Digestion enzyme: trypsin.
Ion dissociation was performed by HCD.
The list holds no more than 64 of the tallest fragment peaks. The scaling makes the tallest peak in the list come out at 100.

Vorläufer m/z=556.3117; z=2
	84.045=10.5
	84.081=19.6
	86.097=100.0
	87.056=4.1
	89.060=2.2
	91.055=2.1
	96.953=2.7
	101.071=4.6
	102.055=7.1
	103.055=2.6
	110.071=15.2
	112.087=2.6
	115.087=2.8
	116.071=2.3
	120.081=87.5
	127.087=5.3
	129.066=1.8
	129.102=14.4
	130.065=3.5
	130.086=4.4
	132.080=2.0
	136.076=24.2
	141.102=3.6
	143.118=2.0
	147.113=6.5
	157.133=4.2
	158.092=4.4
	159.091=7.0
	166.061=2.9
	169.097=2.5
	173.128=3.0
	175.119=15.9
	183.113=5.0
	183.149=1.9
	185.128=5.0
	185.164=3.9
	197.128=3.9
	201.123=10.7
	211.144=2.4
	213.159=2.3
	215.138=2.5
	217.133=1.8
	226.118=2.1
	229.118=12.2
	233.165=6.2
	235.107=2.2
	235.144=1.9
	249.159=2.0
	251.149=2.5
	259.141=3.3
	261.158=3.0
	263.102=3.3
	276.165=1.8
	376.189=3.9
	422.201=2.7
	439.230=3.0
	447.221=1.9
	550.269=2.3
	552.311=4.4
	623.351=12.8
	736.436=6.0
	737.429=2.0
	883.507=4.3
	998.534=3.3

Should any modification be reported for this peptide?
No reportable modification.

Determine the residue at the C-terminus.
The residue is arginine (R).

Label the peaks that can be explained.
86.097 is imm L/I, 112.087 is imm R-17, 120.081 is imm F, 136.076 is imm Y, 157.133 is internal LA-28, 158.092 is y1-17, 175.119 is y1, 185.128 is internal LA, 201.123 is a2, 229.118 is b2, 233.165 is internal FL-28, 235.107 is internal DF-28, 259.141 is y2-17, 261.158 is internal FL, 263.102 is internal DF, 276.165 is y2, 376.189 is b3, 422.201 is y3-17, 439.230 is y3, 447.221 is internal DFLA, 552.311 is y4, 623.351 is y5, 736.436 is y6, 883.507 is y7, 998.534 is y8

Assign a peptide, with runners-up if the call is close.
- IDFLALYTR: 99%